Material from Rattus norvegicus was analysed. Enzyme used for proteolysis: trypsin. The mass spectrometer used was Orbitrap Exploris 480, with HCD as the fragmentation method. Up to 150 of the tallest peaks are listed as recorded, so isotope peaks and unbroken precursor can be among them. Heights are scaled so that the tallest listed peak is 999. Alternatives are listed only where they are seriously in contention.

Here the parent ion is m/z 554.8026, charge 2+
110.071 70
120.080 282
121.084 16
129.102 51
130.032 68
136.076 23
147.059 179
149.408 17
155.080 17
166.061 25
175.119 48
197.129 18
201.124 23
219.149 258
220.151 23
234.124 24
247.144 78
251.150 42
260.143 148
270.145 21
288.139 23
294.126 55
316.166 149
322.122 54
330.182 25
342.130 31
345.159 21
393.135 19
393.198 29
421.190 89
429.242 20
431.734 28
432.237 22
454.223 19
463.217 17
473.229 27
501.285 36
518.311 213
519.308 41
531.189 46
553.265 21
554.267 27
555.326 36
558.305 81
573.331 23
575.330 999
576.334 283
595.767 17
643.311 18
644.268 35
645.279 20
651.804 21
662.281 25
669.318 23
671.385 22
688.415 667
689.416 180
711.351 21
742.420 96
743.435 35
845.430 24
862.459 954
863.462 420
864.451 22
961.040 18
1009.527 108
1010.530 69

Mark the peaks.
175.119	y1 +R
518.311	y4 +PVF
575.330	y5 +G
688.415	y6 +I
862.459	y7 +C[Propionamide]
431.734	y7++
1009.527	y8 +F
247.144	b2 +VF
421.190	b3 +C[Propionamide]
501.285	y4-NH3
558.305	y5-NH3
671.385	y6-NH3
845.430	y7-NH3
219.149	a2
393.198	a3
155.080	int. GP
197.129	int. PV
260.143	int. C[Propionamide]I-CO
288.139	int. C[Propionamide]I
294.126	int. FC[Propionamide]-CO
322.122	int. FC[Propionamide]
345.159	int. C[Propionamide]IG
120.080	Imm-F
121.084	Imm-F isotope
220.151	a2 isotope
432.237	y7++ isotope
576.334	y5 isotope
689.416	y6 isotope
863.462	y7 isotope
1010.530	y8 isotope

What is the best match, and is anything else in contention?
VFC[Propionamide]IGPVFR, probability 90%